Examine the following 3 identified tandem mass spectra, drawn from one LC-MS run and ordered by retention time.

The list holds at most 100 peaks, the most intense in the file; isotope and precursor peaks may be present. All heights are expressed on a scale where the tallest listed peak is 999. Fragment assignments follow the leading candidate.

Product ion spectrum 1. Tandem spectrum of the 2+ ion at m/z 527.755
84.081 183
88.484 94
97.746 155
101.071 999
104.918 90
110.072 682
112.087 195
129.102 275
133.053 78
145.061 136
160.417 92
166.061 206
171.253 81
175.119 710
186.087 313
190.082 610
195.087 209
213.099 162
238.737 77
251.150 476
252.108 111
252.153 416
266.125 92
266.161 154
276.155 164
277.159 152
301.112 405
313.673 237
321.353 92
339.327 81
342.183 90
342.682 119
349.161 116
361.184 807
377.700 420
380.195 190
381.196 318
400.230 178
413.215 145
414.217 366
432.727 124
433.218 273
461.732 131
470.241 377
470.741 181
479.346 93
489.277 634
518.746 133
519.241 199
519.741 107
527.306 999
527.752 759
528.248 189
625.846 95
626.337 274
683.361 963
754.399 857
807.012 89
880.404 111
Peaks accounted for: y1 (175.12), y3 (361.18), y4 (489.28), y5 (626.34), y5 2+ (313.67), y6 (683.36), y6 2+ (342.18), y7 (754.40), y7 2+ (377.70), y9 2+ (470.24), b3 (301.11), b9 (880.40), y8-H2O 2+ (432.73), y8-NH3 2+ (433.22), y9-NH3 2+ (461.73), a2 (145.06), precursor-H2O 2+ (518.75), precursor-NH3 2+ (519.24), precursor 2+ (527.75), int. GQ (186.09), int. GH (195.09), int. AGH (266.13), int. HK (266.16), immonium K-NH3 (84.08), immonium Q (101.07), immonium H (110.07), immonium R-NH3 (112.09), y9 2+ iso1 (470.74), precursor-NH3 2+ iso1 (519.74)
Call: DGQAGHKGER
Confidence in the match: almost certain, 99%
Modifications: none; Neutral mass: 1053.495 Da

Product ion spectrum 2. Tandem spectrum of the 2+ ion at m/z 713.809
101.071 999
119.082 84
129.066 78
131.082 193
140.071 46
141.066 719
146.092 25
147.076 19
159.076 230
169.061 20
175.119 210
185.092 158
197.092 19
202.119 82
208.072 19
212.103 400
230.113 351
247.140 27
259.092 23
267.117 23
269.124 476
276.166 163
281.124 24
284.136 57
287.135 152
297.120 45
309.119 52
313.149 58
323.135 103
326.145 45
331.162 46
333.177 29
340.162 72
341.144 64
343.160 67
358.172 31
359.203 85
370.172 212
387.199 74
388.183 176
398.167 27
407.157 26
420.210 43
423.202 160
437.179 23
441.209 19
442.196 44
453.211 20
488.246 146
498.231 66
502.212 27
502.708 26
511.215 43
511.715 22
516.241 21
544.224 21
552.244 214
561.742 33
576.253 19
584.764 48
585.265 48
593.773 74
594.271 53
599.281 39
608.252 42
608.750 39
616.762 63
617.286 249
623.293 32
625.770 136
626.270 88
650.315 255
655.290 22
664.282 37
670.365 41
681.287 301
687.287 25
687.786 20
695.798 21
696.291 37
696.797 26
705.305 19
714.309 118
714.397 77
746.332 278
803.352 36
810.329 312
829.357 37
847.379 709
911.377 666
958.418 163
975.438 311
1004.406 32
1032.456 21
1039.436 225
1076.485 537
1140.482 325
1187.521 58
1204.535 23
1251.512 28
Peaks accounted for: y1 (175.12), y2 (276.17), y3 (423.20), y4 (552.24), y5 (681.29), y6 (810.33), y7 (911.38), y8 (1039.44), y9 (1140.48), b2 (159.08), b3 (287.14), b4 (388.18), b5 (516.24), b6 (617.29), b7 (746.33), y3-CH4SO (359.20), y7-CH4SO (847.38), y8-CH4SO (975.44), y8-H2O 2+ (511.22), y9-CH4SO (1076.49), y9-H2O 2+ (561.74), y10-NH3 (1251.51), y10-H2O 2+ (625.77), b2-H2O (141.07), b3-H2O (269.12), b4-H2O (370.17), b5-H2O (498.23), b6-H2O (599.28), a2 (131.08), a5 (488.25), int. TQ-CO (202.12), int. TQ-H2O (212.10), int. TQ (230.11), int. EE (259.09), int. TQT-H2O (313.15), int. TQT (331.16), int. QTQ-H2O (340.16), int. QTQ (358.17), immonium Q (101.07), y8-H2O 2+ iso1 (511.72), y10-H2O 2+ iso1 (626.27)
Call: GTQTQTEEEM[+15.9949]TR
Confidence in the match: almost certain, 99%
Modifications: oxidation on M10; Neutral mass: 1425.603 Da

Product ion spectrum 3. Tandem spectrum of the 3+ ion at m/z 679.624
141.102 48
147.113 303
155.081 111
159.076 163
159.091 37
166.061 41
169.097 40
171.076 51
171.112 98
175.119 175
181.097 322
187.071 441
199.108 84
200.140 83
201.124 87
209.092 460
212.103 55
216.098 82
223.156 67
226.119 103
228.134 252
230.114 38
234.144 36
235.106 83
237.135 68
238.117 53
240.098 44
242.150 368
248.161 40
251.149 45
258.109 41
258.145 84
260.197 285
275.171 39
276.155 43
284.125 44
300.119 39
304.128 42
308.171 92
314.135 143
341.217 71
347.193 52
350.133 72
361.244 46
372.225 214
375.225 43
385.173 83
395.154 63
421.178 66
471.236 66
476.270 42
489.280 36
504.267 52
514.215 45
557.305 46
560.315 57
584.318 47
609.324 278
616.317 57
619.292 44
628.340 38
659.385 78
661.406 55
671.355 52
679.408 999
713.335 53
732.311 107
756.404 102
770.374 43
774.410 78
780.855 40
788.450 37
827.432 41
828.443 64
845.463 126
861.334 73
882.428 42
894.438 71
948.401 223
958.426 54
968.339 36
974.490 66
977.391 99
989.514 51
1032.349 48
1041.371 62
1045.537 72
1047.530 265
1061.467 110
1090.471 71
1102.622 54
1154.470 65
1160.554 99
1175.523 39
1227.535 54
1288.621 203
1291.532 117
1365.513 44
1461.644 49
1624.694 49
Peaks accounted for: y1 (147.11), y2 (260.20), y3 (375.23), y4 (504.27), y5 (619.29), y9 (1154.47), y10 (1291.53), y12 (1461.64), y13 (1624.69), b3 (284.13), y8-CH4SO (977.39), y9-CH4SO (1090.47), y10-CH4SO (1227.54), b2-H2O (209.09), b4-H2O (395.15), a2 (199.11)
Call: EPGEYAVHIM[+15.9949]C[+57.0215]DDEDIK
Confidence in the match: almost certain, 99%
Modifications: oxidation on M10 and carbamidomethylation on C11; Neutral mass: 2035.850 Da

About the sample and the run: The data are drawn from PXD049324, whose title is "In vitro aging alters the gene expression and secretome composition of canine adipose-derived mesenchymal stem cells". The sample originates from Canis lupus familiaris. The study asks how in vitro aging (serial passaging) of canine adipose-derived mesenchymal stem cells changes their gene expression and secretome. Conditioned serum-free medium was collected from cells of six donors at passages 3 and 6 and analysed by LC-MS/MS proteomics. Experimental condition: strain: adipose-derived mesenchymal stem cells; material: secretome (conditioned culture medium); health: healthy donor; medium: serum-free DMEM low glucose, 48 h; extract: TCA/deoxycholate protein precipitation, trypsin digest. The protease here was trypsin. MS instrument: Q Exactive Plus.